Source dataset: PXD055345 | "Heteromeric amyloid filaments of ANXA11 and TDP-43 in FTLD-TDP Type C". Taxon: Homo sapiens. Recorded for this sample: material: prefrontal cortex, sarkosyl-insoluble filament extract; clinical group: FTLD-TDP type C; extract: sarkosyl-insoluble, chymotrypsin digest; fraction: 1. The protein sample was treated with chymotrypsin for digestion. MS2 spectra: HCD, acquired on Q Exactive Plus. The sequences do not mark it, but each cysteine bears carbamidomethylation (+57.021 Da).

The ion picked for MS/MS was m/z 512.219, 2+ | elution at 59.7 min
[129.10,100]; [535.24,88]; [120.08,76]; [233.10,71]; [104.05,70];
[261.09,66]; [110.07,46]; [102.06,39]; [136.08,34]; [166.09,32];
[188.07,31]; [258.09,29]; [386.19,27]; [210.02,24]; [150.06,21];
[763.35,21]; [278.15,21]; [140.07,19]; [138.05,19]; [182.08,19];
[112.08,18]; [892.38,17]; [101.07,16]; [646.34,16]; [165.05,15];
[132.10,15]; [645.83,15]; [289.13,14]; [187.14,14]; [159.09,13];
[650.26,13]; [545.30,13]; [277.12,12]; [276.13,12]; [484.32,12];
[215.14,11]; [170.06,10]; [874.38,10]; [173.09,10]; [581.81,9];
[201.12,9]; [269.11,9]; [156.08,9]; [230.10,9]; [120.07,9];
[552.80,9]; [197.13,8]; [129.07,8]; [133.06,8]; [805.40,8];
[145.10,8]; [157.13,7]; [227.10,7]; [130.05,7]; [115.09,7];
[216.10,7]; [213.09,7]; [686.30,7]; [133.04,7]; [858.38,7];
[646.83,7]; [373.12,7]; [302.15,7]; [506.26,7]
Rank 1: MELDPCKM (prob. 99%)
Explained intensity: 37%
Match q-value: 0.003
Protein match: RasGAP-activating-like protein 1 (RASAL1, O95294)
Measured neutral mass: 1022.423 Da
Ion assignments:
* 102.06 = imm. E
* 104.05 = imm. M
* 133.04 = imm. C(cam)
* 150.06 = y1
* 233.10 = a2
* 261.09 = b2
* 278.15 = y2
* 373.12 = DPC internal
* 386.19 = PCK internal
* 535.24 = y4
* 650.26 = y5
* 763.35 = y6
* 874.38 = b7
* 892.38 = y7